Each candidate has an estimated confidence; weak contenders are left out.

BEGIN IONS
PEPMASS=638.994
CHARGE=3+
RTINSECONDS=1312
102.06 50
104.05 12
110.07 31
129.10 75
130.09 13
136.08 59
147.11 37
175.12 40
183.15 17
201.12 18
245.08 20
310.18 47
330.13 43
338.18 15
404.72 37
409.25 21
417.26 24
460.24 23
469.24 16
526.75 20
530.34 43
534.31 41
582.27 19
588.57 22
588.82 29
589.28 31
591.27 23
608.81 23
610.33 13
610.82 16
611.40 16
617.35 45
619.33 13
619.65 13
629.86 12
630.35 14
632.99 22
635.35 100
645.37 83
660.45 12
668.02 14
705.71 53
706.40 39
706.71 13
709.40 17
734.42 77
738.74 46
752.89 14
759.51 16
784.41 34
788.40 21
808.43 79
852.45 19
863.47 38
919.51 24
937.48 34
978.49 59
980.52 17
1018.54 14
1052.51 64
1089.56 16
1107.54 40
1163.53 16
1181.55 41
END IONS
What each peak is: 175.12 [y_1+ +R], 417.26 [y_3+ +NK], 530.34 [y_4+ +L], 645.37 [y_5+ +D], 808.43 [y_6+ +Y], 404.72 [y_6++], 937.48 [y_7+ +E], 469.24 [y_7++], 1052.51 [y_8+ +D], 526.75 [y_8++], 1181.55 [y_9+ +E], 534.31 [b_4+], 635.35 [b_5+ +T], 734.42 [b_6+ +V], 863.47 [b_7+ +E], 978.49 [b_8+ +D], 1107.54 [b_9+ +E], 460.24 [y_7-H2O++], 1163.53 [y_9-H2O+], 582.27 [y_9-H2O++], 617.35 [b_5-H2O+], 632.99 [prec-H2O+++], 201.12 [TV internal], 245.08 [ED internal], 102.06 [imm. E], 136.08 [imm. Y]
Leading candidate: RYTLTVEDEYDLNKR
Reliability: confident, 99%
Elemental formula: C83H131N23O29
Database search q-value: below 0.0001
Organism: Methanococcus maripaludis
Neutral mass: 1913.960 Da
Order not fixed by the main ion series: R1-L4, N13-K14

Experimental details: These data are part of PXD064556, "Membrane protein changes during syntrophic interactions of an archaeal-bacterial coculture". Organisms in this study: Nitratidesulfovibrio vulgaris str. Hildenborough and Methanococcus maripaludis S2. Experimental condition: material: whole cells; medium: CCMA medium, anaerobic, 37 °C; time: stationary phase. The sample was digested using trypsin. Instrument: Orbitrap Exploris 480; fragmentation: HCD.